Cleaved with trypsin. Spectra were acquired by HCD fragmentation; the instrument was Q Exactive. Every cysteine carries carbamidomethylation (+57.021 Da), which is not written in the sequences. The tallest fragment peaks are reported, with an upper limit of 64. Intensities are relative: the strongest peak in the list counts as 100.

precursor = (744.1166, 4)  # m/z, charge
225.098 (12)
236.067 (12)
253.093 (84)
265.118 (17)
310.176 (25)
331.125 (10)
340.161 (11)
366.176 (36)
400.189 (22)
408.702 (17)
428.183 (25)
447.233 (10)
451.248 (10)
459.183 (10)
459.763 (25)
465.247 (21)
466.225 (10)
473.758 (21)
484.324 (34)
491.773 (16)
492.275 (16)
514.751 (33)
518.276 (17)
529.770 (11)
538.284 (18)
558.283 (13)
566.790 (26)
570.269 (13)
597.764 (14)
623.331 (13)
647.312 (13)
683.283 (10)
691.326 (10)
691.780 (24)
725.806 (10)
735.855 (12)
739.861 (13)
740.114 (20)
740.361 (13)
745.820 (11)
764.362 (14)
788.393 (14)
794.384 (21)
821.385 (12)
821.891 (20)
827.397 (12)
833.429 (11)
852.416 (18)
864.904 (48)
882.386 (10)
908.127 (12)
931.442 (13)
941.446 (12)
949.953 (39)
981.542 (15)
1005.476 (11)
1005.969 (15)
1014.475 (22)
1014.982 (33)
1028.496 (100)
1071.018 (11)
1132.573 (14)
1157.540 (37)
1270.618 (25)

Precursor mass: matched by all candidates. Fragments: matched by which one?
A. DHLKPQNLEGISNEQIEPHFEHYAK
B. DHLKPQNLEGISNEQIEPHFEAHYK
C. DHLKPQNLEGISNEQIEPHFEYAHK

DHLKPQNLEGISNEQIEPHFEAHYK, option B.

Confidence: high
Labelled peaks: 225.10 [a2+], 253.09 [b2+], 310.18 [y2+], 331.13 [int(SNE)], 340.16 [int(PQN)], 366.18 [b3+], 408.70 [b7-NH3++], 447.23 [y3+], 459.18 [int(SNEQ)], 465.25 [b8-NH3++], 466.23 [y7++], 473.76 [b8++], 514.75 [y8++], 518.28 [y4+], 529.77 [b9-NH3++], 538.28 [b9++], 558.28 [b10-NH3++], 566.79 [b10++], 570.27 [y9-H2O++], 623.33 [b11++], 647.31 [y5+], 691.33 [y11-NH3++], 739.86 [p-NH3++++], 740.11 [p-NH3++++ isotope], 740.36 [p-NH3++++ 2nd isotope], 764.36 [y12++], 788.39 [b14++], 794.38 [y6+], 821.39 [y13++], 821.89 [y13++ isotope], 827.40 [y21+++], 833.43 [b7+], 852.42 [b15++], 864.90 [y14++], 931.44 [y7+], 941.45 [y16-NH3++], 949.95 [y16++], 1005.48 [y17-H2O++], 1005.97 [y17-NH3++], 1014.48 [y17++], 1014.98 [y17++ isotope], 1028.50 [y8+], 1071.02 [y18++], 1132.57 [b10+], 1157.54 [y9+], 1270.62 [y10+]